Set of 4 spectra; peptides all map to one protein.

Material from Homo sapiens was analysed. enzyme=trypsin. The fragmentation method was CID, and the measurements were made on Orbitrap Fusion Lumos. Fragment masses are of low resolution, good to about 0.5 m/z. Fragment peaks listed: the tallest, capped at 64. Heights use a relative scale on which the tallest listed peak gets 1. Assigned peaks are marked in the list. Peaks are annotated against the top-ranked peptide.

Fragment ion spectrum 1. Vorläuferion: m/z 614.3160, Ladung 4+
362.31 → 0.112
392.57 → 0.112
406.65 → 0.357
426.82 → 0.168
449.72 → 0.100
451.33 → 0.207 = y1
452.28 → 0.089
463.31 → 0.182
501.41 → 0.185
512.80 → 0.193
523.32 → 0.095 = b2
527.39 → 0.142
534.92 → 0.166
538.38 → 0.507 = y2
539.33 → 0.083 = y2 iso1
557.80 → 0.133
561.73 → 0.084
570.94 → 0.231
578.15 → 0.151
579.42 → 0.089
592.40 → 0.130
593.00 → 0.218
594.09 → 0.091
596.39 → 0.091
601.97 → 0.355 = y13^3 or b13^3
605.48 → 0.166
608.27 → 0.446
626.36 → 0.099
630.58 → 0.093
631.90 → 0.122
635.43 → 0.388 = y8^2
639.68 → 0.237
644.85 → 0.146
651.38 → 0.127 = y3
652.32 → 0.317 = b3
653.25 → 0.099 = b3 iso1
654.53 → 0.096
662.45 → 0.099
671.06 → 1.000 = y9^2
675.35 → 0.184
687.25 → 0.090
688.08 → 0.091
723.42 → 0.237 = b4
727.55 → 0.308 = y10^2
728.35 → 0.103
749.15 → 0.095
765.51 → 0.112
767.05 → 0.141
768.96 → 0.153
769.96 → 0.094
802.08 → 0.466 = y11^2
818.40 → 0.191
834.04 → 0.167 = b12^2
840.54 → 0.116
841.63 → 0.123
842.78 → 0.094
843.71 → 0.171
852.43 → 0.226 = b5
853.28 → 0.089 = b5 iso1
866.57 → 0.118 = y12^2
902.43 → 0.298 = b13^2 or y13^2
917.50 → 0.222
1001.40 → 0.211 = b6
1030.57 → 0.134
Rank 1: [TMTpro]-FAEAEC[Methylthio]LAESHQHLSK[TMTpro] (99%)

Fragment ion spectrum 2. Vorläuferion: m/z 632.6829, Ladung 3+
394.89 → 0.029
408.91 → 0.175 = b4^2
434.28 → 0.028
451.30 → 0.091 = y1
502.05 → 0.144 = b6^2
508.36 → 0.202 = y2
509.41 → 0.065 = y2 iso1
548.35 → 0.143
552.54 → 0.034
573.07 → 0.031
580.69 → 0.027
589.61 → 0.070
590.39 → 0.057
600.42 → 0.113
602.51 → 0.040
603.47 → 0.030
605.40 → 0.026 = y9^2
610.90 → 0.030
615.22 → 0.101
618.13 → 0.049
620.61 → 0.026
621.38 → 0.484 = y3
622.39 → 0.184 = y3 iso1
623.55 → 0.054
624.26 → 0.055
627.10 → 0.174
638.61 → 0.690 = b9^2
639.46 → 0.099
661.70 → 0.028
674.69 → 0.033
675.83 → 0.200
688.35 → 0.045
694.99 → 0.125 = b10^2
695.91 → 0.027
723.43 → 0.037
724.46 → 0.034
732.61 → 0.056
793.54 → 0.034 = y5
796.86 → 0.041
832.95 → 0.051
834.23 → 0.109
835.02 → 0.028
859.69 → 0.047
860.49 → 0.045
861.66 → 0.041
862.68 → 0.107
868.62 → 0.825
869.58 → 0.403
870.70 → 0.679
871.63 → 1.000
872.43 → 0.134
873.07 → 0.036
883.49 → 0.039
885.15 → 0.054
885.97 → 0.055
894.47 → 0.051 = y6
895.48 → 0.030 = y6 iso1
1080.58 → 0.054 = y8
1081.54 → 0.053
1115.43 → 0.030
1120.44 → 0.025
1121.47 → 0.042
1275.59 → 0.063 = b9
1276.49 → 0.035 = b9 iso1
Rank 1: [TMTpro]-ERPEGETGDLGK[TMTpro] (99%)

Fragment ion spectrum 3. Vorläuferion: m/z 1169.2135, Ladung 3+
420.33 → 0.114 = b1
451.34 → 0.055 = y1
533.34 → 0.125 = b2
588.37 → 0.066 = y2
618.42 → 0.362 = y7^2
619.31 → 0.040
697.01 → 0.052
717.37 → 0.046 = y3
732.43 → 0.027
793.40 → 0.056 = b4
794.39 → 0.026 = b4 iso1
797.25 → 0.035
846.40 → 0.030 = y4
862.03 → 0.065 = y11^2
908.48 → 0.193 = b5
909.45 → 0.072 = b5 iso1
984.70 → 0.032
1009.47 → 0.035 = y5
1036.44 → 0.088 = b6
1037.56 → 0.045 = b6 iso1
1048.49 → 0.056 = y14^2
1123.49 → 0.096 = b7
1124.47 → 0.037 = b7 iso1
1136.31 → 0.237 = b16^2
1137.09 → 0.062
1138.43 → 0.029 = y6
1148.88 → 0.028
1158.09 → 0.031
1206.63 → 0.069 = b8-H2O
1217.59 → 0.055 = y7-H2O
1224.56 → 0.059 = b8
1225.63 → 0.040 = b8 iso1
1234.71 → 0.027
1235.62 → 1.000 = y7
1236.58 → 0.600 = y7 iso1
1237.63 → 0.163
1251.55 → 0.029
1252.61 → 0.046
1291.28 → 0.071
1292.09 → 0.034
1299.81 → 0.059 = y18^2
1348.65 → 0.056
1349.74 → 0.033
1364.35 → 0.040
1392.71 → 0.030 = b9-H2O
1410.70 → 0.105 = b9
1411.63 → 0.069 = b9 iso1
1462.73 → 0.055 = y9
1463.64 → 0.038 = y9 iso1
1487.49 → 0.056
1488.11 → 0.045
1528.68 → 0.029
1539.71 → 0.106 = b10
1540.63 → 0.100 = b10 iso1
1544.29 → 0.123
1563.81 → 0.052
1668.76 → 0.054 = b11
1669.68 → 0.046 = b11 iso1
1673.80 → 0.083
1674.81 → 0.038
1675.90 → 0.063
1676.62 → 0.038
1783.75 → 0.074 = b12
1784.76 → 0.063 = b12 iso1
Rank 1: [TMTpro]-DLPYDQSTWEEDEMNIPEYEEHK[TMTpro] (99%)

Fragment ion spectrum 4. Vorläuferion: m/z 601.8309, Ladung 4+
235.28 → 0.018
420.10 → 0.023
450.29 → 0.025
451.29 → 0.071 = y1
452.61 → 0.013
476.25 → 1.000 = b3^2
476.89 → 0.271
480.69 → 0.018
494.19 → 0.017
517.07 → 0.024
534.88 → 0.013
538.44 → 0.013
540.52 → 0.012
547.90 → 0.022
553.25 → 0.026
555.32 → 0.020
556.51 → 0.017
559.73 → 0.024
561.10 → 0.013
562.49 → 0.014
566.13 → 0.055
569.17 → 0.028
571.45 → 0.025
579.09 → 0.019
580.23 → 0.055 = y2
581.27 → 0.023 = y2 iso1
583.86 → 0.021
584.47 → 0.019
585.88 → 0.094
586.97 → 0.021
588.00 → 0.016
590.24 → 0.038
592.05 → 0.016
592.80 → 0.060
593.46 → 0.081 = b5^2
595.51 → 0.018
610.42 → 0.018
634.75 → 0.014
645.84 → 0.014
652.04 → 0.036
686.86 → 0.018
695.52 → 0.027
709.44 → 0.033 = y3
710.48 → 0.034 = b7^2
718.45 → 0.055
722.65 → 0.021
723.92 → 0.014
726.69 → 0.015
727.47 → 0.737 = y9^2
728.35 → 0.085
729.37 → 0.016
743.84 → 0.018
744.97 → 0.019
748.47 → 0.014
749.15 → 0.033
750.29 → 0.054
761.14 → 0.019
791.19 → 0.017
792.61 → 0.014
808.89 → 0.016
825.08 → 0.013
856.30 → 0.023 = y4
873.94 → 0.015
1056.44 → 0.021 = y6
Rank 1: [TMTpro]-VK[TMTpro]DPHYAEM[Oxidation]EEK[TMTpro] (99%)

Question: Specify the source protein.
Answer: Chromodomain-helicase-DNA-binding protein 3 (CHD3, Q12873).